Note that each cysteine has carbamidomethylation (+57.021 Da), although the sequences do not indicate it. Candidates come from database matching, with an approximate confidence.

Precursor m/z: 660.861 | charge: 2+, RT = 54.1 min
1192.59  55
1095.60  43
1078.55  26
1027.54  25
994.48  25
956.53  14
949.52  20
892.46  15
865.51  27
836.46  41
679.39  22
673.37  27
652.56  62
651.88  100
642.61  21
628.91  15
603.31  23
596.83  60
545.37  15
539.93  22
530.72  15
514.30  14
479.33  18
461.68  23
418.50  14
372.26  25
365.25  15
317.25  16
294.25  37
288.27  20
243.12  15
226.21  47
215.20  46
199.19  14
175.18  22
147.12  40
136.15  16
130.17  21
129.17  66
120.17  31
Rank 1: KPTESVSLNAFK, 99%
Calculated monoisotopic mass: 1319.7085 Da | Bond coverage: 9 of 11 | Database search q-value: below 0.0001 | Measured neutral mass: 1319.707 Da
Labelled peaks: parent-H2O++ (651.88), y1-H2O (129.17), y11++ (596.83), y11 (1192.59), b2 (226.21), y10 (1095.60), y1 (147.12), y2 (294.25), imm(F) (120.17), y8 (865.51), y10-NH3 (1078.55), b10 (1027.54), y9 (994.48), y6 (679.39), y4 (479.33), y3 (365.25), b10++ (514.30), b9 (956.53)

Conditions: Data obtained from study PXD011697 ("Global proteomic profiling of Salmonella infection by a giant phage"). Cells pelleted, boiled in SDS buffer, separated on 12% SDS-PAGE, each lane cut into six slices, reduced (TCEP), alkylated (iodoacetamide), trypsin digested in gel; HPLC-ESI-MS/MS on Orbitrap Fusion Lumos. Experimental condition: organism: Salmonella enterica serovar Typhimurium; material: cells; medium: M9CA medium with glucose. The protein sample was treated with trypsin for digestion. The measurements were made on Orbitrap Fusion Lumos. Low-resolution MS/MS; allow 0.5 m/z on fragment masses.